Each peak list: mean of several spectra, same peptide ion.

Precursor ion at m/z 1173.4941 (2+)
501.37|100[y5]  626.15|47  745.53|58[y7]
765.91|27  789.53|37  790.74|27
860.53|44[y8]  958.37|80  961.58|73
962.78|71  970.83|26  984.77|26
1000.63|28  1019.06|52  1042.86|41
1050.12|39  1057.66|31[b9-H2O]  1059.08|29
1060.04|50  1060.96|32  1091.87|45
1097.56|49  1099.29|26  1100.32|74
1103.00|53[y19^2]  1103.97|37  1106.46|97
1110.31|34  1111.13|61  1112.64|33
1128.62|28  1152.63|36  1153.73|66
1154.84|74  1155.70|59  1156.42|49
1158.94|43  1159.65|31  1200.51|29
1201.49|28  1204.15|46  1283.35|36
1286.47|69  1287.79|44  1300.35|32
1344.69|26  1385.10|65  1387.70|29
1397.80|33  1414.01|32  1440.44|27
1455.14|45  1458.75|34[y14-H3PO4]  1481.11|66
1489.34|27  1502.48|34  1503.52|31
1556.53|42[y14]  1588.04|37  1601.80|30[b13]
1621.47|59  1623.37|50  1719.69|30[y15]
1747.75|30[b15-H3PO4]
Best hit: [Dimethyl]-IGIWQ[Deamidated]YGDIES[Phospho]DDEDTGPAR
Confidence in the match: fairly confident, 90%
Could also be: none found
Modified residues: dimethylation on the N-terminus, deamidation on Q5 and phosphorylation on S11; Calculated monoisotopic mass: 2344.9737 Da; Bonds covered: 6 of 19; Taxon: Arabidopsis thaliana

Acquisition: Sample source (organism): Arabidopsis thaliana. Precursors were fragmented using CID. The fragment scans are low resolution (about ±0.5 m/z).